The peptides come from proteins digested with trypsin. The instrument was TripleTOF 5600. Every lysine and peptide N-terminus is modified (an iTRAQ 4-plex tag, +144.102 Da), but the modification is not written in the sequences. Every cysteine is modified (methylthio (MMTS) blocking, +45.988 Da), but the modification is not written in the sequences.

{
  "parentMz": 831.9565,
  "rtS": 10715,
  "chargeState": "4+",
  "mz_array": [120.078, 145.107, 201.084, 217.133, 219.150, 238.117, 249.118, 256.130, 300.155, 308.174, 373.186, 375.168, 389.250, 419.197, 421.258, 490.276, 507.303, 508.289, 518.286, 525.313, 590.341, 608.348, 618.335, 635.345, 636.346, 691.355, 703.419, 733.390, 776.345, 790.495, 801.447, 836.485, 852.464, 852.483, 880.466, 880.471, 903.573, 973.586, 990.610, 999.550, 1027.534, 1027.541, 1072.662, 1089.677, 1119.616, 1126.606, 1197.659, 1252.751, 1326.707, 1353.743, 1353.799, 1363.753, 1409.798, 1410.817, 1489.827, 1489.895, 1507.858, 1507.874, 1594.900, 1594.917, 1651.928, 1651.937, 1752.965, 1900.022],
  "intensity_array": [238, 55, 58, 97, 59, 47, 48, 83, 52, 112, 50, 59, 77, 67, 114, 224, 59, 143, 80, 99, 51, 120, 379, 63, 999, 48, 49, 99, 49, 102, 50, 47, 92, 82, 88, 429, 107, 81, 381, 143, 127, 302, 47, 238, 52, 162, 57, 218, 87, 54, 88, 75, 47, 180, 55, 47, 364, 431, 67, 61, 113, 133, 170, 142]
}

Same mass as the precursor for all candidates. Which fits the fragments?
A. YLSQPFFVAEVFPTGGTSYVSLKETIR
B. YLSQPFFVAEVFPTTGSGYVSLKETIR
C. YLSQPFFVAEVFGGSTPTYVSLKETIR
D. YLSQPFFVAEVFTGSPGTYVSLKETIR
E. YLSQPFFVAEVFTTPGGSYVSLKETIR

D - YLSQPFFVAEVFTGSPGTYVSLKETIR.

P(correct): 99%
Identified fragments:
  120.078 immonium F
  238.117 int. PGT-H2O
  256.130 int. PGT
  300.155 int. VAE
  308.174 b1
  373.186 int. QPF
  389.250 y3
  419.197 int. PGTY
  421.258 b2
  490.276 b3-H2O
  508.289 b3
  518.286 y4
  618.335 b4-H2O
  636.346 b4
  733.390 b5
  790.495 y5
  880.471 b6
  903.573 y6
  973.586 y7-NH3
  990.610 y7
  999.550 a7
  1027.534 b7
  1072.662 y8-NH3
  1089.677 y8
  1126.606 b8
  1197.659 b9
  1252.751 y9
  1326.707 b10
  1353.799 y10
  1410.817 y11
  1489.827 y12-H2O
  1507.858 y12
  1594.900 y13
  1651.928 y14
  1752.965 y15
  1900.022 y16